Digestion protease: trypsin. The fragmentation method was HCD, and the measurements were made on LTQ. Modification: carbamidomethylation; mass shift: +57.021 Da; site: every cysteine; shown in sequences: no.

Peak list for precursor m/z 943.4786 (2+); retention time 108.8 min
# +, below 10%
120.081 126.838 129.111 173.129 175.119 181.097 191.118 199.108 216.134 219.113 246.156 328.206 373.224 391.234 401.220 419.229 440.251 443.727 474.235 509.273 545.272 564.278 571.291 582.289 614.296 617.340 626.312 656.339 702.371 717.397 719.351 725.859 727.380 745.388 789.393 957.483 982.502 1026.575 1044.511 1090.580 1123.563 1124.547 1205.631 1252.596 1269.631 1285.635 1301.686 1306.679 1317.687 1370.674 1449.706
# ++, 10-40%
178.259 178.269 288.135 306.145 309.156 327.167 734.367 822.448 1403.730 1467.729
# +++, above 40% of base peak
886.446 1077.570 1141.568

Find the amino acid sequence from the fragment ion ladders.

The 2+ precursor at m/z 943.4786 corresponds to a neutral mass of 1884.943 Da.

In the y series, reading runs from the C-terminus and begins at water plus a proton (19.018):
y1 175.119: +156.101 = R
y2 246.156: +71.037 = A
y ion 789.393: +543.237 = an unread stretch
y ion 886.446: +97.053 = P
y ion 957.483: +71.037 = A
y ion 1044.511: +87.028 = S
y ion 1141.568: +97.057 = P
y ion 1269.631: +128.063 = Q
y ion 1370.674: +101.043 = T
y ion 1467.729: +97.055 = P
Subtracting the last y ion from MH+: 418.22 = an unread stretch

b series, reading in from the N-terminus, initial value a proton (1.007):
b2 219.113: +218.106 = perhaps A + F (order unknown)
b3 306.145: +87.032 = S
b4 419.229: +113.084 = L/I
b ion 745.388: +326.159 = an unread stretch

Partial sequence: <218.106>SLPTQPSAP<543.237>AR. Each L may be isoleucine.

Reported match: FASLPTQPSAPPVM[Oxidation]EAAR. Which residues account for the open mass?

FA accounts for the 218.106 gap (calc. 218.106).
PVM[Oxidation]EA accounts for the 543.237 gap (calc. 543.236).
Its calculated mass is 1884.940 Da, and the precursor gives 1884.943.

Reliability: 99%
Peaks accounted for:
1141.568 → y11
1077.570 → y11-64
886.446 → y8
1467.729 → y14
309.156 → internal PTQ-18
327.167 → internal PTQ
1403.730 → y14-64
288.135 → b3-18
306.145 → b3
822.448 → y8-64
734.367 → y14^2
219.113 → b2
401.220 → b4-18
120.081 → immonium F
175.119 → y1
957.483 → y9
1269.631 → y12
1370.674 → y13
727.380 → b7-18
626.312 → y12-18^2
582.289 → internal PTQPSA
1044.511 → y10
391.234 → a4
181.097 → internal PT-18
1252.596 → y12-17
789.393 → y7
725.859 → y14-17^2
571.291 → y11^2
1306.679 → y13-64
702.371 → y14-64^2
745.388 → b7
199.108 → internal PT
191.118 → a2
1205.631 → y12-64
419.229 → b4
1123.563 → y11-18
717.397 → a7
1124.547 → y11-17
982.502 → b10-18
1449.706 → y14-18
440.251 → internal LPTQ
246.156 → y2